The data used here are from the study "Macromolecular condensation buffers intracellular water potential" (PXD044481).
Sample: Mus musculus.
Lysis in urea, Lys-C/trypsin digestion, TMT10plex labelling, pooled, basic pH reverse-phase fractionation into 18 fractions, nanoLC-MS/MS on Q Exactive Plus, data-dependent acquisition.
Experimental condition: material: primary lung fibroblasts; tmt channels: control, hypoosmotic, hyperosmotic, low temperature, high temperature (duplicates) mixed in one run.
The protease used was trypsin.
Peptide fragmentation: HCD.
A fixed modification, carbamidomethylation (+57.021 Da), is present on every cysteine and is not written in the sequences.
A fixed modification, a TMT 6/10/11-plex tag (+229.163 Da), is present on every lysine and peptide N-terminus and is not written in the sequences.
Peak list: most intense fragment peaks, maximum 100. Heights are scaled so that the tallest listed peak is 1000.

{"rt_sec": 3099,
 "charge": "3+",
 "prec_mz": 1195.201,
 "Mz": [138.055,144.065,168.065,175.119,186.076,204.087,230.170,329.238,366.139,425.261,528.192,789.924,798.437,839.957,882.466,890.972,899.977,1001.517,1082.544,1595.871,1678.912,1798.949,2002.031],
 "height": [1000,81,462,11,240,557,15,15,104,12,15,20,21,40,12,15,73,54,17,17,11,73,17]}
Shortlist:
1. VVN(HexNAc5Hex6)STTGPGEHLR, probability 90%
Formula: C141[13C]4H240N25[15N]O77
Intensity explained: 97%
Bonds covered: 3 of 12
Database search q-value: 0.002
Protein: Thrombospondin-1 (Thbs1, P35441)
Measured neutral mass: 3582.581 Da
Peak labels:
175.119 → y1
425.261 → y3
329.238 → b1
138.055 → ox HexNAc fragment
144.065 → ox HexNAc fragment
168.065 → ox HexNAc-2H2O
186.076 → ox HexNAc-H2O
204.087 → ox HexNAc
366.139 → ox HexHexNAc
528.192 → ox Hex2HexNAc
798.437 → Y0^2
899.977 → Y1^2
1001.517 → Y2^2
1082.544 → Y3^2
1595.871 → Y0
1798.949 → Y1
2002.031 → Y2
230.170 → tag ion